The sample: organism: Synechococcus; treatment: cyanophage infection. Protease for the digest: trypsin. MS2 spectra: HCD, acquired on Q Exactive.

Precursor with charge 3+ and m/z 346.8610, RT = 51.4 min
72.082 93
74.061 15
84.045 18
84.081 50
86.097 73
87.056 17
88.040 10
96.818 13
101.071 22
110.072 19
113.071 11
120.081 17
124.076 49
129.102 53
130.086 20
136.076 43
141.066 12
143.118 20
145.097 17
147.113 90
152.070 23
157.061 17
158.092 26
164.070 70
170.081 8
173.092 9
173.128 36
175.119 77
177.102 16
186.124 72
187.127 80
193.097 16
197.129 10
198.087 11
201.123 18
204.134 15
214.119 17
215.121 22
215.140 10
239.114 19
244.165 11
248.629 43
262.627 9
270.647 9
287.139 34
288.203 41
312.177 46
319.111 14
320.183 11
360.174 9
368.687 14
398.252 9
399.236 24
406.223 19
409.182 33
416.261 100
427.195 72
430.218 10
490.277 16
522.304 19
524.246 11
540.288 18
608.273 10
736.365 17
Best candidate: THTSPVQIR
How sure: very high, 99%
Alternative assignments: none close
Modifications: none | Calculated monoisotopic mass: 1037.5618 Da | Intensity explained: 36% | Cleavages seen: 6 of 8 | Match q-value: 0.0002 | Precursor neutral mass: 1037.561 Da | Residues whose order the peaks leave open: T1-H2, T3-S4
Identified fragments: 72.082 imm(V); 74.061 a1; 84.045 imm(Q-NH3); 86.097 imm(L/I); 101.071 imm(Q); 110.072 imm(H); 158.092 y1-NH3; 175.119 y1; 239.114 b2; 262.627 b5^2; 288.203 y2; 398.252 y3-H2O; 399.236 y3-NH3; 409.182 b4-H2O; 416.261 y3; 427.195 b4; 524.246 b5